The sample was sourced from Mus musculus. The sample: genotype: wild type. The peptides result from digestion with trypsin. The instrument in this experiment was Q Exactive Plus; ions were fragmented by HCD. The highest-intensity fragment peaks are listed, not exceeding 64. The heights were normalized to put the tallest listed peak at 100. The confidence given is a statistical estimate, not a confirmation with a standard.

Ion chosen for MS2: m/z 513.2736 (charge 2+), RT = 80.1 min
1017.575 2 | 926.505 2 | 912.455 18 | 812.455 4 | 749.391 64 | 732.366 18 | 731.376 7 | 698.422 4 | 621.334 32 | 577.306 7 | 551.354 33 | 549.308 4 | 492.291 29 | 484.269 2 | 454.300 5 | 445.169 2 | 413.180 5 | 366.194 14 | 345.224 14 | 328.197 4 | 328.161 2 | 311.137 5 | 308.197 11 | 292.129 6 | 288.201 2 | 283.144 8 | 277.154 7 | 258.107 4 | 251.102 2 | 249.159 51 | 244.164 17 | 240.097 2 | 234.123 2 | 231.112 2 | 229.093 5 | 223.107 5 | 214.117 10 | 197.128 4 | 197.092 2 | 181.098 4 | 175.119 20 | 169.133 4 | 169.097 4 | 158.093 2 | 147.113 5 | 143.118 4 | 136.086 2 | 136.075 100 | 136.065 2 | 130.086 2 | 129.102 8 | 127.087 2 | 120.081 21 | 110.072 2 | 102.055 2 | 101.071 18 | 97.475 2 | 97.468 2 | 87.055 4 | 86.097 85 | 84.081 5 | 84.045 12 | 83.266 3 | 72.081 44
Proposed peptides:
#1 LYQEFGIR: confident
Calculated monoisotopic mass: 1024.5342 Da
From protein: Mitochondrial carnitine/acylcarnitine carrier protein (Slc25a20, Q9Z2Z6)
Measured neutral mass: 1024.533 Da
Order not fixed by the main ion series: none
Fragment assignments:
  175.12 y1
  288.20 y2
  345.22 y3
  492.29 y4
  621.33 y5
  749.39 y6
  912.46 y7
  277.15 b2
  158.09 y1-17
  328.20 y3-17
  731.38 y6-18
  732.37 y6-17
  366.19 y6-18^2
  249.16 a2
  240.10 int(QE-18)
  258.11 int(QE)
  292.13 int(YQ)
  84.05 imm. E-18
  86.10 imm. L/I
  101.07 imm. Q
  102.06 imm. E
  120.08 imm. F
  136.08 imm. Y
Probably co-isolated: VNNFPPLPK, charge 2, m/z 513.29; its peaks: y1 147.11, b2 214.12, y2 244.16, b3 328.16, y4 454.30, y5 551.35, y6 698.42, y8 926.51